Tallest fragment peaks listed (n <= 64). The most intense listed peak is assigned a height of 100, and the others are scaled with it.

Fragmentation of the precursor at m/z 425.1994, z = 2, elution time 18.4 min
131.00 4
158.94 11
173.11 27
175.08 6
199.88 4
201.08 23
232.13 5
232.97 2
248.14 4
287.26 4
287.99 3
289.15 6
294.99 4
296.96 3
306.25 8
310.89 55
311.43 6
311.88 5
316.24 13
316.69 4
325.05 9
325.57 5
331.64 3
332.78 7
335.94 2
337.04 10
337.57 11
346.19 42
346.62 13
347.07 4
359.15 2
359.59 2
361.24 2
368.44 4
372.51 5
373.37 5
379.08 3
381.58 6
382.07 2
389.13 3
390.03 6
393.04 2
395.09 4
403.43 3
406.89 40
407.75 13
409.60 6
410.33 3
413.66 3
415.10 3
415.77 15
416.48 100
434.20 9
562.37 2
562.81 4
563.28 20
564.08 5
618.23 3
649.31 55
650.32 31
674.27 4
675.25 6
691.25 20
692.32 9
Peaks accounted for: 175.08 is y1 +R, 306.25 is y2 +M, 434.20 is y3 +Q, 563.28 is y4 +E, 691.25 is y5 +Q, 346.19 is y5++, 158.94 is b2 +SA, 287.26 is b3 +Q, 675.25 is b6 +EQM, 289.15 is y2-NH3, 674.27 is y5-NH3, 131.00 is a2, 416.48 is p-H2O++, 692.32 is y5 iso1
Best match: SAQEQMR, 0.99
Formula: C32H56N12O13S
Calculated mass: 848.3811 Da
Mass error: +3.8 ppm
Bond coverage: 5 of 6
Protein match: ER membrane protein complex subunit 7 homolog (At4g32130, Q8VY97)
Residues the ladder does not order: S1-A2

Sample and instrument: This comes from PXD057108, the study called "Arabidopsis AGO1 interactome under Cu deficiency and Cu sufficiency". The sample material stems from Arabidopsis thaliana. Sample conditions: strain: Col-0; material: seedlings; time: 12 days growth; extract: Strep-Tactin affinity purification of TST-AGO1 complexes. Proteins were cut into peptides with trypsin. Data were collected with CID fragmentation on Orbitrap Fusion. MS2 resolution: low (0.5 m/z tolerance).